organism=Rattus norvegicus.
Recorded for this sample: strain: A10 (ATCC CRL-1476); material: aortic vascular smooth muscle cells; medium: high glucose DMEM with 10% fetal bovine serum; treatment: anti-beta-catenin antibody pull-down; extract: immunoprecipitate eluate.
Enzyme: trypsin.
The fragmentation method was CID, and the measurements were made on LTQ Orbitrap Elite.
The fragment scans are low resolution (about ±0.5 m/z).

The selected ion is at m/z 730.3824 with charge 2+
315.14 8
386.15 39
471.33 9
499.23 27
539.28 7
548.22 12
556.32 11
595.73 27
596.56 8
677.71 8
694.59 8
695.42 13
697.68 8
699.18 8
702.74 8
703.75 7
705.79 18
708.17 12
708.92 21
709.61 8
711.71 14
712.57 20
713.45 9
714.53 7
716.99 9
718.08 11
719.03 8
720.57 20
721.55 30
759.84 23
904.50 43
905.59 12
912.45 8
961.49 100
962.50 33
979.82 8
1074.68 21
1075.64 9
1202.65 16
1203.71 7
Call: [Carbamidomethyl]-ISGAIGPC[Carbamidomethyl]VSLNSK
Confidence in the match: weak
Observed mass: 1458.750 Da
Peak identities: 548.22 (y5), 904.50 (y8), 961.49 (y9), 1074.68 (y10), 1202.65 (y12), 315.14 (b3), 386.15 (b4), 499.23 (b5), 556.32 (b6), 912.45 (b9), 539.28 (b6-NH3), 471.33 (a5), 721.55 (prec-H2O++), 905.59 (y8 M+1), 962.50 (y9 M+1), 1075.64 (y10 M+1), 1203.71 (y12 M+1)